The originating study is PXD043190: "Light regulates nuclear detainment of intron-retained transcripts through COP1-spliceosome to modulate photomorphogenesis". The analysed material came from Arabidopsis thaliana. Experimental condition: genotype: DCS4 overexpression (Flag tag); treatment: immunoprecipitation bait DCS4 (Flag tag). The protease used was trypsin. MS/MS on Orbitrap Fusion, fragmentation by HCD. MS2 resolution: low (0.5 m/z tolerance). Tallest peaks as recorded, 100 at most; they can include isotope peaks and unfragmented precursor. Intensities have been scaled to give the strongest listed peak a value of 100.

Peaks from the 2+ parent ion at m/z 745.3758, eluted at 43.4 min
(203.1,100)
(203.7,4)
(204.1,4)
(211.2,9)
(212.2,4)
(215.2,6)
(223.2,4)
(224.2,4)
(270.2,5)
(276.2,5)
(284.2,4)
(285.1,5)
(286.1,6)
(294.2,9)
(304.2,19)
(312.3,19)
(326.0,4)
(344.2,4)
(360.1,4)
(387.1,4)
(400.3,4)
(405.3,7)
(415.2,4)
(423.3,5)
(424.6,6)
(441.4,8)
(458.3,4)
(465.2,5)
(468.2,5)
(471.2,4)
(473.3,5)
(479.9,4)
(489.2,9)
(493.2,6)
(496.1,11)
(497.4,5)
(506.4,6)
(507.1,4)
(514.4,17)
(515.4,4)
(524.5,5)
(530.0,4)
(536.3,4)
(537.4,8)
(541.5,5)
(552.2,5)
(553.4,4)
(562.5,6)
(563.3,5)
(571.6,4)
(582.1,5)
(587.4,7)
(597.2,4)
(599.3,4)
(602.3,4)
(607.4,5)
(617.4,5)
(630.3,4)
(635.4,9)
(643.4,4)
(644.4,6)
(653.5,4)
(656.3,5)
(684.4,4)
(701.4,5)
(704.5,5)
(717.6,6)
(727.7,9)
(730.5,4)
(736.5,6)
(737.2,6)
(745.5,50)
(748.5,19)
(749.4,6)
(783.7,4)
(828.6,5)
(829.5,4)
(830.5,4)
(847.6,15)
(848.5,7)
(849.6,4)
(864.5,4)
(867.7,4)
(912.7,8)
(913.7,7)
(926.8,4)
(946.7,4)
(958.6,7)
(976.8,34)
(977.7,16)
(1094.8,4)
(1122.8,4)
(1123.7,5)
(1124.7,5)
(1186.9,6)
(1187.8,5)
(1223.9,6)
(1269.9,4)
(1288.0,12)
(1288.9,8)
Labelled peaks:
ion	m/z
y2	203.1
y3	304.2
y5	514.4
y6	643.4
b2	276.2
b3	405.3
b4	506.4
b5	635.4
b6	748.5
b7	847.6
b8	976.8
b9²⁺	537.4
b11	1288.0
b5-H2O	617.4
b6-H2O	730.5
b8-H2O	958.6
a5	607.4
b4-NH3 or b8²⁺	489.2
y5 13C	515.4
b6 13C	749.4
b7 13C	848.5
b8 13C	977.7
b11 13C	1288.9
Best candidate: M[Oxidation]KETEIVEPLTPS (high)
Mods: oxidation on M1
Molecular formula: C64H108N14O24S
Theoretical neutral mass: 1488.7382 Da
Precursor error: -0.7 ppm
Explained intensity: 42%
Cleavages seen: 10 of 12
Precursor neutral mass: 1488.737 Da